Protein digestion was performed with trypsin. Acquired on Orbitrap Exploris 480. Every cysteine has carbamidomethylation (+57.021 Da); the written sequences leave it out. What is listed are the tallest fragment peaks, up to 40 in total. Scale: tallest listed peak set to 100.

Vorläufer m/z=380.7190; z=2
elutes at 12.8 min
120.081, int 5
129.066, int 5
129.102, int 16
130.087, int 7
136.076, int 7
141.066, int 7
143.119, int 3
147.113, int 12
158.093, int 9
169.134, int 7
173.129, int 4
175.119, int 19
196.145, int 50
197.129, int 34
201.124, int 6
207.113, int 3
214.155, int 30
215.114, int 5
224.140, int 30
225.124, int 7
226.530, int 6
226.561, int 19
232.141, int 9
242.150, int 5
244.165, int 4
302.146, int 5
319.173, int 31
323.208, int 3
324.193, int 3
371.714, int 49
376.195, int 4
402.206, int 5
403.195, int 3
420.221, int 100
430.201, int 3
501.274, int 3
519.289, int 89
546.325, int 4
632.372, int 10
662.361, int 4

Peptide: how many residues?
It has 7 residues.

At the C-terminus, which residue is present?
Arginine, R.

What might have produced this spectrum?
1) QLVTSGR, probability 0.99

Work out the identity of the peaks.
420.221 y4
519.289 y5
371.714 parent-H2O²⁺
319.173 y3
224.140 b2-H2O
214.155 a2
175.119 y1
632.372 y6
158.093 y1-NH3
232.141 y2
225.124 b2-NH3
201.124 int(VT)
302.146 y3-NH3
215.114 y2-NH3
402.206 y4-H2O
242.150 b2
173.129 int(VT-CO)
403.195 y4-NH3
501.274 y5-H2O
323.208 b3-H2O
324.193 b3-NH3

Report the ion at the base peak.
The peak at m/z 420.221 comes from y4, that is, the last 4 residues (TSGR), charge 1+.